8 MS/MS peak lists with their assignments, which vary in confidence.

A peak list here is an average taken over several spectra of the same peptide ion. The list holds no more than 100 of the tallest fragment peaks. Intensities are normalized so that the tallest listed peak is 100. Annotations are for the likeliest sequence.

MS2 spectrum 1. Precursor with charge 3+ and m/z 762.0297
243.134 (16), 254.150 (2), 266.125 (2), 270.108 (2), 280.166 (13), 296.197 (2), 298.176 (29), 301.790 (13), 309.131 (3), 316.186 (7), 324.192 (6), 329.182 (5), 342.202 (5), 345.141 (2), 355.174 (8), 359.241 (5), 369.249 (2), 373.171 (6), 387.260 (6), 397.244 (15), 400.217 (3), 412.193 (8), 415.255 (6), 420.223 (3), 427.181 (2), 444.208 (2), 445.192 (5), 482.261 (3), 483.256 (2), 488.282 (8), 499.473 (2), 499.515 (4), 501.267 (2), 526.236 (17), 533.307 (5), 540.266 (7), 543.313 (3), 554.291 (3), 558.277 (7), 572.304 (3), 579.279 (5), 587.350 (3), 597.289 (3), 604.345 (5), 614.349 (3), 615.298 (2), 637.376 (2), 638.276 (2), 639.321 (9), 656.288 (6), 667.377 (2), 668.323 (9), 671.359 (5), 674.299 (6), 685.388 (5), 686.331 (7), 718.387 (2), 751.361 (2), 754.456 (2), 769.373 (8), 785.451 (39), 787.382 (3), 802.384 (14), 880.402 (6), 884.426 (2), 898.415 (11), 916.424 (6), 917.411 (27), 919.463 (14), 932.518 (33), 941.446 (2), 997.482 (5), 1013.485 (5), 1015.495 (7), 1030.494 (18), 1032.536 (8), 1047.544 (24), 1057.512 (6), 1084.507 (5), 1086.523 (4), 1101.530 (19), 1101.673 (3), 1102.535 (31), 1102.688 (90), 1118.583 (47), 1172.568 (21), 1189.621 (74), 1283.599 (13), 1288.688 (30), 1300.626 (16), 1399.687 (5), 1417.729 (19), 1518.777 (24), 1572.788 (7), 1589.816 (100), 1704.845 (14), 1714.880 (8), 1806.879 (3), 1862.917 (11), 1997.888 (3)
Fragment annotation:
y3	359.24
y4	488.28
y5	587.35
y7	785.45
y8	932.52
y9	1047.54
y10	1118.58
y11	1189.62
y12	1288.69
y13	1417.73
b2	243.13
b3	342.20
b6	615.30
b7	686.33
b3-18	324.19
b5-18	482.26
b6-18	597.29
b7-18	668.32
b8-98	769.37
b9-98	898.42
b10-98	997.48
internal PTV-18	280.17
internal PTV	298.18
internal GTDA	345.14
internal VGTD	373.17
First choice: ELVGTDAT[+79.9663]EVAADFPTVEALR - likely; alternatively ELVGT[+79.9663]DATEVAADFPTVEALR - unlikely
Too few site-determining ions to place the modification firmly.

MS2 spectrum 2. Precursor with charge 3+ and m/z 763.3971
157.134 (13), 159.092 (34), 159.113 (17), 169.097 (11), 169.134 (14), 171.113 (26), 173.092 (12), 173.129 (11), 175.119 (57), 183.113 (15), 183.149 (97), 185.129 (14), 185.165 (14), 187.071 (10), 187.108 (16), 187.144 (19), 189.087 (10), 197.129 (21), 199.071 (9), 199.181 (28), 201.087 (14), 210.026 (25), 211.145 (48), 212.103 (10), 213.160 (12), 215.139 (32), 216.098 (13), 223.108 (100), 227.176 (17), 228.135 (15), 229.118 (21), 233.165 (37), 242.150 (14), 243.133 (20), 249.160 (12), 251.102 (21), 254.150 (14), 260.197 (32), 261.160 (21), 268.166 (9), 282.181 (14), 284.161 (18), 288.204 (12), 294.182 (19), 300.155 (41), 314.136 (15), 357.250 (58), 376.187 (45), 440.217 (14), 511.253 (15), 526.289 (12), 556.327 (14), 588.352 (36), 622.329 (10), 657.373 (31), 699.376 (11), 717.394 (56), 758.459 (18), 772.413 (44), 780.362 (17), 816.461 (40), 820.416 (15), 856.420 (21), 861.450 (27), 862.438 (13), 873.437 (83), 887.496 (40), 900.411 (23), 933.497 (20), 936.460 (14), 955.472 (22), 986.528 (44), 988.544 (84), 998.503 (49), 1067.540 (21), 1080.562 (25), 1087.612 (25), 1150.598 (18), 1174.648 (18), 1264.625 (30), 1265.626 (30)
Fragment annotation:
y1	175.12
y2	288.20
y5	588.35
y6	717.39
y7	816.46
y8	887.50
y9	988.54
y10	1087.61
b2	189.09
y6-18	699.38
b3-18	284.16
First choice: TSLPTDFPENVVTAVESNVLR - probable
Chemical formula: C100H162N26O35

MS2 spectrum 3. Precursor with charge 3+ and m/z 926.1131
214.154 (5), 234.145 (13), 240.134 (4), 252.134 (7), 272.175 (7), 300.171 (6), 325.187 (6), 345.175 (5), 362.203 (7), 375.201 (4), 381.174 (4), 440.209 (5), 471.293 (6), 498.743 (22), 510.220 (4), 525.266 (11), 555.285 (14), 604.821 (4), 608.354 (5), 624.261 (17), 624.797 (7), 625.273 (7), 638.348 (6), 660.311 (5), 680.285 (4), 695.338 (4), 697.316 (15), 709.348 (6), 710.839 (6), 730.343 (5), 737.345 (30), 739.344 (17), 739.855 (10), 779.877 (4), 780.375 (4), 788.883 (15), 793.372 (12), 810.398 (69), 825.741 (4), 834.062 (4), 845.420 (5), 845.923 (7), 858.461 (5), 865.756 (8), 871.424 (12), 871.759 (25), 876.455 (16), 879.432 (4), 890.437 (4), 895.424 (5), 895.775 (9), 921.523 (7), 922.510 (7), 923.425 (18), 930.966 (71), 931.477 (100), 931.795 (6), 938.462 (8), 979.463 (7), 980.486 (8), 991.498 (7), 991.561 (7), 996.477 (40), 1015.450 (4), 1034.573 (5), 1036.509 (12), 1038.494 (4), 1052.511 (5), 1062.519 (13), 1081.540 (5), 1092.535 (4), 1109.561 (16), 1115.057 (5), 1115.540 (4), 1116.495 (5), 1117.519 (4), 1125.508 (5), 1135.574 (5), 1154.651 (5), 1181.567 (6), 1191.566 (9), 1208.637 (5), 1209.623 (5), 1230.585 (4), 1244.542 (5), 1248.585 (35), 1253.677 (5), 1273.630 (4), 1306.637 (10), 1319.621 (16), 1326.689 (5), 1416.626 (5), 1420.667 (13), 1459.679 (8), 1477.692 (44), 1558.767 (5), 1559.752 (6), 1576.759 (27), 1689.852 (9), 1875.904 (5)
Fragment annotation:
y2	234.15
y3	362.20
y4	525.27
y5	638.35
y7	876.46
y9	1062.52
y10	1191.57
y11	1248.59
y11^2	624.80
y12	1319.62
y12^2	660.31
y13	1420.67
y13^2	710.84
y14	1477.69
y14^2	739.34
y15	1576.76
y15^2	788.88
y16	1689.85
y16^2	845.42
y17	1875.90
y17^2	938.46
y3-17	345.18
y11-18	1230.59
y14-18	1459.68
y14-18^2	730.34
y15-18^2	779.88
y15-17^2	780.38
b20-18^2	1117.52
y14^2 isotope	739.86
y16^2 isotope	845.92
First choice: [+43.0058]-MLQEENIWIVGTAGEADHTLYQSK - confident
Chemical formula: C121H186N32O41S

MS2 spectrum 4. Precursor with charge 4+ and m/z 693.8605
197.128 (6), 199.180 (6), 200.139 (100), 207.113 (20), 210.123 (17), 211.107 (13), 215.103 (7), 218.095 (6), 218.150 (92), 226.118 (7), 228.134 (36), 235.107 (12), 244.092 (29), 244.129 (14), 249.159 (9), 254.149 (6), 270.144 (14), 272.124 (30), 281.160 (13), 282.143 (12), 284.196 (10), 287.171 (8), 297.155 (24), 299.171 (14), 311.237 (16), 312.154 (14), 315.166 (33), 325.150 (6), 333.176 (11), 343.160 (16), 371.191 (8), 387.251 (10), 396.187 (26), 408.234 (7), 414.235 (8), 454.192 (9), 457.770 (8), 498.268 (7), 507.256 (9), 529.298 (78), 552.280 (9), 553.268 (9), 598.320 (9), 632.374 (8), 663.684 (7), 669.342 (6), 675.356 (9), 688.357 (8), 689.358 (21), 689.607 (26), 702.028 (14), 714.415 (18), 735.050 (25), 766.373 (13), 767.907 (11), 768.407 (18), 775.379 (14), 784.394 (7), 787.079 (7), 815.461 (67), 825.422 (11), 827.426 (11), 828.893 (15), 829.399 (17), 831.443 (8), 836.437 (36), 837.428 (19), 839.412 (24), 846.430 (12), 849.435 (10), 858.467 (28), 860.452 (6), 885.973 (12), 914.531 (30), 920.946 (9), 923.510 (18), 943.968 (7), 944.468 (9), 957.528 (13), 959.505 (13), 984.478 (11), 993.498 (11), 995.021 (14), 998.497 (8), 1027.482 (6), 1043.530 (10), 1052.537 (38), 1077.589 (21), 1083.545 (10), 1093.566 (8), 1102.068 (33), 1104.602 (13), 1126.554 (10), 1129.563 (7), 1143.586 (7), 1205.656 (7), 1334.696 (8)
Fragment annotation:
y2	218.15
y3	333.18
y5	529.30
y13^2	768.41
y22^3	825.42
b2	228.13
b3	299.17
y3-18	315.17
y4-18	414.24
y19-18^2	1093.57
y20-17^2	1143.59
b2-18	210.12
b2-17	211.11
b3-18	281.16
b3-17	282.14
b4-17	396.19
b6-17	552.28
b8-17	766.37
b10-17	984.48
b11-17	1083.55
b15-17^2	775.38
b16-17^2	839.41
b17-17^2	920.95
a2	200.14
precursor-18^4	689.36
precursor-17^4	689.61
internal PV	197.13
internal VD	215.10
internal PVD	312.15
internal GVVD	371.19
First choice: QVANGVVDAFVHTVEQYVTK[+58.0055]PVDAK - probable
Chemical formula: C124H194N32O40

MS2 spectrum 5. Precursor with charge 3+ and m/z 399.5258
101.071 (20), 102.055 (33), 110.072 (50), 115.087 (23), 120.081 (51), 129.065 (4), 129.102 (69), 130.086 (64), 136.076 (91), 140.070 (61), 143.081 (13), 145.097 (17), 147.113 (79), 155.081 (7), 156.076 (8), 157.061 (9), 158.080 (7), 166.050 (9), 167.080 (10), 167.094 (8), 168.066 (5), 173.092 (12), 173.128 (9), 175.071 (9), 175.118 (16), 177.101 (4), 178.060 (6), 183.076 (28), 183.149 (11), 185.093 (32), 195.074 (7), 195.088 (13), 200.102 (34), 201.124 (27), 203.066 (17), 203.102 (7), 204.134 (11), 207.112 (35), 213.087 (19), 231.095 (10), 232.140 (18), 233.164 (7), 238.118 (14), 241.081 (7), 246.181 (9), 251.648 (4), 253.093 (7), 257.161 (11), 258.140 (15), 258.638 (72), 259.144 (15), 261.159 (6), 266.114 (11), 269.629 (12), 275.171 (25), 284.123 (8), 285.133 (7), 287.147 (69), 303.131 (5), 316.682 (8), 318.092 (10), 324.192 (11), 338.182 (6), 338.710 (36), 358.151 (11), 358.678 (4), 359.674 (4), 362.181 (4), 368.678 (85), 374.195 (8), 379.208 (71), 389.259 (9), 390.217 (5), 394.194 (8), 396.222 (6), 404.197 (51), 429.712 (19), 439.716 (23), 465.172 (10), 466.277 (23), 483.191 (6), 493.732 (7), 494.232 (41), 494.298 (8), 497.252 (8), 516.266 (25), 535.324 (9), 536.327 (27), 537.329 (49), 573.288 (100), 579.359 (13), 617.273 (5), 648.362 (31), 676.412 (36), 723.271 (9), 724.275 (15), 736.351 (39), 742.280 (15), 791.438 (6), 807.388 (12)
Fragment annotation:
y1	175.12
y2	232.14
y3	379.21
y4	516.27
y4^2	258.64
y5	573.29
y5^2	287.15
y6	736.35
y6^2	368.68
y3-17	362.18
internal YGH	358.15
immonium H	110.07
immonium F	120.08
immonium Y	136.08
y4^2 isotope	259.14
First choice: KTAC[+57.0215]YGHFGR - confident
Chemical formula: C52H77N17O14S

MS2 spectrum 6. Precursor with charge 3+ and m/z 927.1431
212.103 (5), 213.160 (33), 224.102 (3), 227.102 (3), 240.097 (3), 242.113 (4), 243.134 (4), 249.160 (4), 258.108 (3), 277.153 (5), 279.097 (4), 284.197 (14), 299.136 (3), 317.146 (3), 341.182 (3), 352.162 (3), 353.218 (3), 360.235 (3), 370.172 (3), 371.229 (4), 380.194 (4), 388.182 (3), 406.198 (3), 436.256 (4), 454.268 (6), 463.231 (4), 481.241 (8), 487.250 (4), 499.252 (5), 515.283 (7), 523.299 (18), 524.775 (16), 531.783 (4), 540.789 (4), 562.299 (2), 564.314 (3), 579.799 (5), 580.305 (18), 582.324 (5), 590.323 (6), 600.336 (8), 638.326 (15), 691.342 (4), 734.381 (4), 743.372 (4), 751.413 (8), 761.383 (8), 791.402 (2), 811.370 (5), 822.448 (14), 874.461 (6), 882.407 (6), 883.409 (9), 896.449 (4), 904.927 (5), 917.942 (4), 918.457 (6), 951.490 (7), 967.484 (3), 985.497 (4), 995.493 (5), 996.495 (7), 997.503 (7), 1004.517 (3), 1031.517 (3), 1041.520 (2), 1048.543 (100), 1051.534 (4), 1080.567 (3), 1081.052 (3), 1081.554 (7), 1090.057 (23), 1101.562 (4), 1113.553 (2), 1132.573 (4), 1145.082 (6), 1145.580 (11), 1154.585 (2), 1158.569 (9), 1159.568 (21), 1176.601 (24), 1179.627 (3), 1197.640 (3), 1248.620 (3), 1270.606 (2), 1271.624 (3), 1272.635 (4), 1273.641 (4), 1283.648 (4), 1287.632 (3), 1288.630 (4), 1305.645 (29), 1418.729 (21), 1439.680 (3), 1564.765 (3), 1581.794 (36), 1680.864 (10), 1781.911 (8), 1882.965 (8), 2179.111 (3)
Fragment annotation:
y19^2	1154.59
y21^2	1248.62
b2	213.16
b3	284.20
b4	371.23
b6	600.34
b12	1197.64
y5-18	734.38
y8-18	1031.52
y9-18	1159.57
y10-18	1288.63
y12-18	1564.77
y19-18^2	1145.58
b4-18	353.22
b5-18	454.27
b6-18	582.32
b11-18	1080.57
b11-17	1081.55
b12-18	1179.63
internal STQ-18	299.14
internal STQ	317.15
internal ASTQ	388.18
internal YLE	406.20
internal PAQTT	499.25
First choice: VIASTQPAQTTVYLEQPEAIDYK[+58.0055]R - probable
Chemical formula: C123H195N31O42

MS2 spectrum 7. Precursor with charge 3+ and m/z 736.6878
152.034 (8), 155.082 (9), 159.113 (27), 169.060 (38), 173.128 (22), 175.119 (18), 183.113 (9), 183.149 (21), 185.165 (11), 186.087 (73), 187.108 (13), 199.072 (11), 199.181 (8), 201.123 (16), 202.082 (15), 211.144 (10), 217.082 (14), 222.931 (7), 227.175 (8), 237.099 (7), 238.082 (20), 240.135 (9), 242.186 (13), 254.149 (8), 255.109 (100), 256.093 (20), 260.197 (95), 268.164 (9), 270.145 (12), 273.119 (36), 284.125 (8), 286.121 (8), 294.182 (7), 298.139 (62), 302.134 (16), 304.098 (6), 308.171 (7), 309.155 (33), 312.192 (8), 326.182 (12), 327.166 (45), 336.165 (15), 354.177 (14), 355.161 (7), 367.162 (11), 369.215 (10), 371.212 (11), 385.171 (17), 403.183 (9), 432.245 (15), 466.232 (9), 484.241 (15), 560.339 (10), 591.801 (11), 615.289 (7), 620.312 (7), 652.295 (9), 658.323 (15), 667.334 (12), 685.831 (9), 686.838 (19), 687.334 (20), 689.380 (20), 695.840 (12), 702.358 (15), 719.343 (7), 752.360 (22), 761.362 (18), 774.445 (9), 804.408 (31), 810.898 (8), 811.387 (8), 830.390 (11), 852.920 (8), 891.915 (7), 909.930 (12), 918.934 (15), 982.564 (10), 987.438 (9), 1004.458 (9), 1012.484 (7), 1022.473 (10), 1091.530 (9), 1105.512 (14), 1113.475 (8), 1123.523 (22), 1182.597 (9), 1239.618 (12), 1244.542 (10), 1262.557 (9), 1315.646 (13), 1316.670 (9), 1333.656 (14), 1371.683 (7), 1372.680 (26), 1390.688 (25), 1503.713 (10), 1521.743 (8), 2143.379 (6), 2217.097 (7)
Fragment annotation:
y2	260.20
y4	432.25
y5	560.34
y6	689.38
y7	804.41
y8	1022.47
y9	1123.52
y11	1333.66
y11^2	667.33
y12	1390.69
y12^2	695.84
y13^2	761.36
y14^2	810.90
y16^2	918.93
b2	186.09
b3	273.12
b7	687.33
y2-18	242.19
y8-18	1004.46
y9-18	1105.51
y11-18	1315.65
y11-18^2	658.32
y12-18	1372.68
y12-18^2	686.84
y13-18	1503.71
y13-18^2	752.36
y15-17^2	852.92
y16-18^2	909.93
b2-17	169.06
b3-18	255.11
b3-17	256.09
b4-18	354.18
b4-17	355.16
internal GP	155.08
internal SV-28	159.11
internal TV-28	173.13
internal TV-18	183.11
internal PL-28	183.15
internal SV	187.11
internal DT-18	199.07
internal TV	201.12
internal NS	202.08
internal PL	211.14
internal DT	217.08
internal GPL	268.16
internal SVD-18	284.13
internal MGP	286.12
internal PLT-18	294.18
internal SVD	302.13
internal PLT	312.19
internal GPLT	369.22
internal SVDT	403.18
y14^2 isotope	811.39
y11-18 isotope	1316.67
First choice: ANSVDTVMGPLTW[+31.9898]DEKGDLK - confident
Chemical formula: C94H150N24O35S

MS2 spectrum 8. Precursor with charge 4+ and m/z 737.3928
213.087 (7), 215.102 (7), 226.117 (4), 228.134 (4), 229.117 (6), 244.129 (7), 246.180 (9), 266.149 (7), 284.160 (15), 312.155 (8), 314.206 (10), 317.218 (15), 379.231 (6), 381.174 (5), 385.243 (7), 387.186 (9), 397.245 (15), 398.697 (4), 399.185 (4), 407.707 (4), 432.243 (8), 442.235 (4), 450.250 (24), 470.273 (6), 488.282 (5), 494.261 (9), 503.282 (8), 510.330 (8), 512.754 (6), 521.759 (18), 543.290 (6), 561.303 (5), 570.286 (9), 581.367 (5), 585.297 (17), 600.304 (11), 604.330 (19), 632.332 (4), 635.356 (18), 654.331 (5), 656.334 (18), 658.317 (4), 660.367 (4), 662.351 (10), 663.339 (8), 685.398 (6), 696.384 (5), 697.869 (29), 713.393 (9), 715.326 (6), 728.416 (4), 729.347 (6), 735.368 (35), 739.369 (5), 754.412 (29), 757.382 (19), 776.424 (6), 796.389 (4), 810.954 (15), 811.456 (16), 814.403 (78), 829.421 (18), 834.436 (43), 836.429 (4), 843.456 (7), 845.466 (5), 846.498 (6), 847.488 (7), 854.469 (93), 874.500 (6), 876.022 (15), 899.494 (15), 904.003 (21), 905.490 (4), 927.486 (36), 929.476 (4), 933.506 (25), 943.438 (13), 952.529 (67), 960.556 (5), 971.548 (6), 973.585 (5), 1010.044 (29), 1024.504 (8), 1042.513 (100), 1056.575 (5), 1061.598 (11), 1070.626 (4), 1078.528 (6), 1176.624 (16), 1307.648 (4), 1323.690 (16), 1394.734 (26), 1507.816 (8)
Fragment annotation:
y2	246.18
y3	317.22
y4	432.24
y5	503.28
y6	604.33
y7	735.37
y8	834.44
y9	933.51
y10	1061.60
y11	1176.62
y12^3	442.24
b2	215.10
b4	470.27
b5	585.30
b6	656.33
b7	757.38
b8	814.40
b8^2	407.71
b9	927.49
b10	1042.51
b10^2	521.76
b11^2	570.29
b13^2	663.34
b15^2	776.42
b7-18	739.37
b8-18	796.39
b8-18^2	398.70
b10-18	1024.50
b10-18^2	512.75
b13-18	1307.65
b13-18^2	654.33
a9	899.49
internal DP	213.09
internal ID	229.12
internal DK	244.13
internal PVS-18	266.15
internal PVS	284.16
internal DPV	312.16
internal SLI	314.21
internal SLIA	385.24
internal TGID	387.19
internal PVSL	397.25
internal DPVS	399.19
internal PVSLI	510.33
internal PVSLIA	581.37
First choice: VDVRDATGIDPVSLIAF[+0.9840]DKVVMTADAVK - confident
Chemical formula: C130H216N32O43S

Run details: The sample is from Escherichia coli. Fragmentation type: HCD.